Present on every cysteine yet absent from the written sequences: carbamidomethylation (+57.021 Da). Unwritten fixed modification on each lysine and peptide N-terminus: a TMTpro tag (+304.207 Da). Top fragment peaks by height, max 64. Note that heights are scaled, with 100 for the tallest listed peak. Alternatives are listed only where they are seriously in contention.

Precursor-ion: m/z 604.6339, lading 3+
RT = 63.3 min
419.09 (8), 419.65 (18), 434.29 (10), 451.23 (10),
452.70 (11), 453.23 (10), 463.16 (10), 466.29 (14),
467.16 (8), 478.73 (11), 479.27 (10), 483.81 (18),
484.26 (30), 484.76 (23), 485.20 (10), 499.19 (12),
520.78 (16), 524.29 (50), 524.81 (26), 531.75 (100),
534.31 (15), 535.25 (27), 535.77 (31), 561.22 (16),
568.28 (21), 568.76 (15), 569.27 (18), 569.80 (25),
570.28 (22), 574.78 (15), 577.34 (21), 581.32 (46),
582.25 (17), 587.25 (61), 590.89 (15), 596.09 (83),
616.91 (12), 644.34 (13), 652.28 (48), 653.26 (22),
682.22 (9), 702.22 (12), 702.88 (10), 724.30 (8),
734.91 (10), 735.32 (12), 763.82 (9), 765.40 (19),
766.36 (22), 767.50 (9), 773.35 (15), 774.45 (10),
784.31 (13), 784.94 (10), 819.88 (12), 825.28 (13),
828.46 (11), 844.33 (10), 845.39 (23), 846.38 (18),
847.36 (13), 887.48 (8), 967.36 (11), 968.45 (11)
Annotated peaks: 466.29 [y4], 581.32 [y5], 652.28 [y6], 765.40 [y7], 434.29 [b1], 644.34 [b3], 773.35 [b4], 887.48 [b5], 524.29 [b6(2+)], 582.25 [y5 iso1], 653.26 [y6 iso1]
Candidate: EPLENCLADGYAR
Confidence: 99%
Mods: only the fixed ones
Theoretical neutral mass: 1810.8844 Da
Mass error: -2.5 ppm
Cleavages seen: 8 of 12
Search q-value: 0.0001
Protein: Anti-sigma factor antagonist (KY5_3233c, A0A291Q964)
Location: 43-55
Measured neutral mass: 1810.880 Da

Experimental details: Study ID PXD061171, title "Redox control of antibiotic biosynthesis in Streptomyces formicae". organism=Streptomyces formicae. Conditions of this sample: material: whole-cell biomass; medium: SFM agar; time: 5 days growth. Proteins were cut into peptides with trypsin. Instrument: Orbitrap Eclipse; fragmentation: CID. Fragment masses are of low resolution, good to about 0.5 m/z.